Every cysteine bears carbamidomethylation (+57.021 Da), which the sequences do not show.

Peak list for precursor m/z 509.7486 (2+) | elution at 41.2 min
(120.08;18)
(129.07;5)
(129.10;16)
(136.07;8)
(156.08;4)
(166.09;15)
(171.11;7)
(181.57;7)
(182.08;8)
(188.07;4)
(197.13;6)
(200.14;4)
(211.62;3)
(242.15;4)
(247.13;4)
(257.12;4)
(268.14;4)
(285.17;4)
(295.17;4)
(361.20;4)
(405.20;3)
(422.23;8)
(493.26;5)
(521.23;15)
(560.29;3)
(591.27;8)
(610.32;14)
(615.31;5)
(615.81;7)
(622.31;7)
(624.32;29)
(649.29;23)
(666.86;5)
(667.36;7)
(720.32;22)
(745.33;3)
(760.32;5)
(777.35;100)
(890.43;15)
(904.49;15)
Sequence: GALGAQCRW (99%)
Calculated monoisotopic mass: 1017.4814 Da; Precursor mass error: +1.2 ppm; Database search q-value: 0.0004; Protein: Adenosylhomocysteinase 3 (AHCYL2, Q96HN2); Location: 247-255; Species: Homo sapiens; Observed mass: 1017.483 Da
Annotated peaks:
b2 129.07
internal LG 171.11
b3 242.15
internal GAQ 257.12
y2 361.20
y3 521.23
y4 649.29
y5 720.32
y6-NH3 760.32
y6 777.35
y7 890.43

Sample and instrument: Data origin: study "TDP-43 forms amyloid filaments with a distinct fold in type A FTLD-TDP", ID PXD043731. The biological material was derived from Homo sapiens. The study determines cryo-EM structures of assembled TDP-43 filaments from prefrontal cortex of individuals with type A FTLD-TDP. Mass spectrometry of the sarkosyl-insoluble, pronase-treated filament fraction was used to identify post-translational modifications of assembled TDP-43. The two runs are STAGE-tip fractions of chymotryptic digests; there is no control group. Proteolytic enzyme: chymotrypsin. The spectra come from Orbitrap Eclipse, and fragmentation was by HCD.